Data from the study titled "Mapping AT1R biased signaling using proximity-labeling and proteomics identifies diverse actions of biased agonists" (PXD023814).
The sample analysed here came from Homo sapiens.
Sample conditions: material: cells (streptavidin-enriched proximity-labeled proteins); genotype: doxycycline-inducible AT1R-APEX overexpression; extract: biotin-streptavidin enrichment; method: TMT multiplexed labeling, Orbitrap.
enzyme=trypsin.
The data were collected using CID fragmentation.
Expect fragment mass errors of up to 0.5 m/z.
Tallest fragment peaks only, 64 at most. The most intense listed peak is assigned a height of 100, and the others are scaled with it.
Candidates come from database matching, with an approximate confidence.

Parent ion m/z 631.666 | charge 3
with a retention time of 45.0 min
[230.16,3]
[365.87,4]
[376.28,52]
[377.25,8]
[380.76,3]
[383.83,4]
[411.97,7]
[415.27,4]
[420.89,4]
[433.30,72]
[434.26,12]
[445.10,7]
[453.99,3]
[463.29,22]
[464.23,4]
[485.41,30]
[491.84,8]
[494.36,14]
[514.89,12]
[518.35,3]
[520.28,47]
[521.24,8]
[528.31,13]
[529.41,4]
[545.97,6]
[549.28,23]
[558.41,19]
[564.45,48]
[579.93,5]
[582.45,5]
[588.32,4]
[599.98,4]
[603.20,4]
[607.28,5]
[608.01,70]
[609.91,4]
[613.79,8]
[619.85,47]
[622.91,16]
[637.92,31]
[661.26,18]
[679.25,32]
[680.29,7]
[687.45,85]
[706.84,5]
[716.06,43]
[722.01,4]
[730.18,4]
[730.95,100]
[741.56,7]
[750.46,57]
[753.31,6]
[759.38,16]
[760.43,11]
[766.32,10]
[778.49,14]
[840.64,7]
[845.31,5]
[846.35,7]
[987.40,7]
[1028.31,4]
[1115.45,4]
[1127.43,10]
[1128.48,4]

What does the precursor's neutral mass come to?
A neutral mass of 1891.976 Da follows from (m/z − 1.00728) × 3.

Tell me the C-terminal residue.
K = lysine.

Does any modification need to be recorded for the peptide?
Yes. What should be reported: a TMT 6/10/11-plex tag on the N-terminus, carbamidomethylation on C5 and a TMT 6/10/11-plex tag on K13.

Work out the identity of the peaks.
376.28 y1; 520.28 y3; 766.32 y5; 383.83 y5++; 1127.43 b8; 564.45 b8++; 637.92 b9++; 687.45 b10++; 730.95 b11++; 759.38 b12++; 415.27 y2-H2O; 514.89 b7++ or y7++; 750.46 b5 or b12-H2O++; 377.25 y1 M+1; 521.24 y3 M+1; 1128.48 b8 M+1

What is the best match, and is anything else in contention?
(+229.16)-VSSSC(+57.02)DYVFVSGK(+229.16)
Confidence: 99%
Lower-ranked matches: none in contention

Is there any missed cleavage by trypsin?
Zero missed sites.

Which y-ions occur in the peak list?
y1, y3 and y5.

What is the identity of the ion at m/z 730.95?
m/z 730.95 is b11++: the first 11 residues (VSSSCDYVFVS), charge 2+.